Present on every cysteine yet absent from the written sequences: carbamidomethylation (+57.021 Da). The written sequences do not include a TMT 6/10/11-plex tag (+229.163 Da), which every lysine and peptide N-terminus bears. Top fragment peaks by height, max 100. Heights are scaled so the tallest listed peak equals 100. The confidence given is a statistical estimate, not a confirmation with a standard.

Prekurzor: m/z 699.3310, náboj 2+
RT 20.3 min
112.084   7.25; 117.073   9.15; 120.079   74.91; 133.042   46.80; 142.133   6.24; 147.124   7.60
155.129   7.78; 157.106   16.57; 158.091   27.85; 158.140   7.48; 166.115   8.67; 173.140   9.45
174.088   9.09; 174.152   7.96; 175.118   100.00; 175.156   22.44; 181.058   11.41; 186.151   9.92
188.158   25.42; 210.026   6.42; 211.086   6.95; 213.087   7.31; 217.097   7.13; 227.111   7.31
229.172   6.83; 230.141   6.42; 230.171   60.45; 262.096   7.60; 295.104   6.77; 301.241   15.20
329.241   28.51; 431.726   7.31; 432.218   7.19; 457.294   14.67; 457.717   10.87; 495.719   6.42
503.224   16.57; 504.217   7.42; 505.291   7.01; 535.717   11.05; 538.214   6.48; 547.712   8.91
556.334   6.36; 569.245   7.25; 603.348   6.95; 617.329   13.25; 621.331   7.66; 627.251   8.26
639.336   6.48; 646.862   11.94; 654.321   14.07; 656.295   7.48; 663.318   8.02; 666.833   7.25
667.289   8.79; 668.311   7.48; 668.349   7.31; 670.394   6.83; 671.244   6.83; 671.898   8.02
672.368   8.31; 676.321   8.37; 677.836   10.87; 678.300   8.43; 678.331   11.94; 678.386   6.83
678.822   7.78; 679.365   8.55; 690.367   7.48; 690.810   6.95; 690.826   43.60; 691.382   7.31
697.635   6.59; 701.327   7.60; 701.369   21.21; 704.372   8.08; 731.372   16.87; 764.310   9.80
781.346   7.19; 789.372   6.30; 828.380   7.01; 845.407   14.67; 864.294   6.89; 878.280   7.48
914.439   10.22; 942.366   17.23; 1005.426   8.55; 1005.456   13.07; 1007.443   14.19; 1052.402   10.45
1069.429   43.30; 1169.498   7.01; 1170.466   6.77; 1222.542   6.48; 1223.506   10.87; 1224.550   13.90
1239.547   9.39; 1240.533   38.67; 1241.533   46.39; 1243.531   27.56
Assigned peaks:
175.12  y1 +R
667.29  y5
781.35  y6 +N
1069.43  y8 +QC
329.24  b1 +V
457.29  b2 +Q
617.33  b3 +C
731.37  b4 +N
845.41  b5 +N
1005.46  b6 +C
158.09  y1-17
764.31  y6-17
1052.40  y8-17
828.38  b5-17
301.24  a1
690.83  precursor-17^2
120.08  Imm-F
133.04  Imm-C(cam)
230.17  intact tag
Proposed peptide: VQCNNCFAR [0.99]
Mods: only the fixed ones | Error: -4.9 ppm | Matched intensity: 40% | Backbone bonds with an ion: 7 of 8 | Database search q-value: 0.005 | Neutral mass: 1396.647 Da | Peptide ends: one end was not made by the enzyme | Order not shown by the fragments: F7-A8

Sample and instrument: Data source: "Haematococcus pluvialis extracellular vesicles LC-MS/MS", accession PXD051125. The sample: organism: Haematococcus pluvialis; material: extracellular vesicles from culture medium; treatment: high light (350 µmol/m2/s) and sodium acetate (45 mM) stress; extract: exosome protein extraction kit, tryptic peptides; method: TMT labelling, HPLC fractionation, LC-MS/MS. Proteins were digested with trypsin.